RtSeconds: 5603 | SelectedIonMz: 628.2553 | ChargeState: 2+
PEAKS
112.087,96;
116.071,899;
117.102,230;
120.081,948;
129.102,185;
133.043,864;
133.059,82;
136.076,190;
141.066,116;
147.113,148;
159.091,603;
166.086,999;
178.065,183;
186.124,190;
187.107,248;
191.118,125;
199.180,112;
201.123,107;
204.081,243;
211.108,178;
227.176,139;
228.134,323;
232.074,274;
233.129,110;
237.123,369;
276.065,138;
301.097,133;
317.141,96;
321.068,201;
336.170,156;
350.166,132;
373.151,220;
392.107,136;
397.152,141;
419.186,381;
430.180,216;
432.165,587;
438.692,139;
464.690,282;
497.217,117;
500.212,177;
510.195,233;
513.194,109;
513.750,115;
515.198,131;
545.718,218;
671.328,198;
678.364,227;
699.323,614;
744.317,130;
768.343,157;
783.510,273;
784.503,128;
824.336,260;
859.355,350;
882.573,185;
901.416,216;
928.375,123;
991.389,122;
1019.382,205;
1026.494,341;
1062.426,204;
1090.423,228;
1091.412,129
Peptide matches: {"DC[+57.0215]RPGLC[+57.0215]C[+57.0215]AF": 0.99}
Calculated monoisotopic mass: 1254.4944 Da
Error: +1.3 ppm
Explained intensity: 45%
Bonds covered: 6 of 9
Precursor neutral mass: 1254.496 Da
Peptide ends: one end was not made by the enzyme
Stretches of unproven order: D1-C2, P4-L6
Ions assigned: 166.086 [y1], 237.123 [y2], 397.152 [y3], 824.336 [y7], 276.065 [b2], 432.165 [b3], 699.323 [b6], 350.166 [b6^2], 859.355 [b7], 430.180 [b7^2], 1019.382 [b8], 510.195 [b8^2], 1090.423 [b9], 545.718 [b9^2], 671.328 [a6], 991.389 [a8], 1062.426 [a9], 392.107 [int(C[+57.0215]C[+57.0215]A)], 112.087 [immonium R-NH3], 120.081 [immonium F], 133.043 [immonium C(cam)]

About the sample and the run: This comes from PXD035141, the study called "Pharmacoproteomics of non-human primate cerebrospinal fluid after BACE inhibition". Taxonomy: Macaca mulatta. Experimental condition: material: cerebrospinal fluid. Digestion: trypsin. Mass spectrometer Q Exactive, fragmentation HCD.